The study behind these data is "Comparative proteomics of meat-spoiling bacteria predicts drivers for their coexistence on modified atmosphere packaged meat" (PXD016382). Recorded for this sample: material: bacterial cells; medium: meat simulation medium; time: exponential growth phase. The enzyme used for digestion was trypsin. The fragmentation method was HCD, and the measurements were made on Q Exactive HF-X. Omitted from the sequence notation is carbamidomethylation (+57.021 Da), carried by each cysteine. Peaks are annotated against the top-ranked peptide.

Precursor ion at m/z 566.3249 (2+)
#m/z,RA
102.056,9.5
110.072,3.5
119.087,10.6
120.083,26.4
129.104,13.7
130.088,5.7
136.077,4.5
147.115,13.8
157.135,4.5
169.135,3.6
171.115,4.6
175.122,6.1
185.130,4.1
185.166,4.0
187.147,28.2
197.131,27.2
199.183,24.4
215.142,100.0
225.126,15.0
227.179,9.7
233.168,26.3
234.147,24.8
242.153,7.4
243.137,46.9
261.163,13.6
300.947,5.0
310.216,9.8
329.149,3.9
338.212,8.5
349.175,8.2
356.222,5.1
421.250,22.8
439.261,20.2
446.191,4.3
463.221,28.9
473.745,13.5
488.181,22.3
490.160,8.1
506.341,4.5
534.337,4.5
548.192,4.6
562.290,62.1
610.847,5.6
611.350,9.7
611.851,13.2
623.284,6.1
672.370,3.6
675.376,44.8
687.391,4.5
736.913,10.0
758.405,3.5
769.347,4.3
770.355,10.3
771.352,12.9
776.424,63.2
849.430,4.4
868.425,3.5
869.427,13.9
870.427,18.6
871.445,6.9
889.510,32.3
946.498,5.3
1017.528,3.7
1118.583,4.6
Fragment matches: y1+ (147.115) | y2+ (234.147) | y3+ (349.175) | y4+ (463.221) | y5+ (562.290) | y6+ (675.376) | y7+ (776.424) | y8+ (889.510) | b2+ (243.137) | b3+ (356.222) | y1-H2O+ (129.104) | y1-NH3+ (130.088) | y4-NH3+ (446.191) | b2-H2O+ (225.126) | b3-H2O+ (338.212) | b4-H2O+ (439.261) | a1+ (102.056) | a2+ (215.142) | internal-LL-CO (199.183) | internal-LL (227.179) | internal-VND (329.149)
ID: ELLTIVNDSK
How sure: 99%
Calculated monoisotopic mass: 1130.6183 Da
Error: +15.0 ppm
Intensity explained: 57%
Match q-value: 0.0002
Protein match: Biotin carboxyl carrier protein of acetyl-CoA carboxylase (accB, A0AAW9K7F7)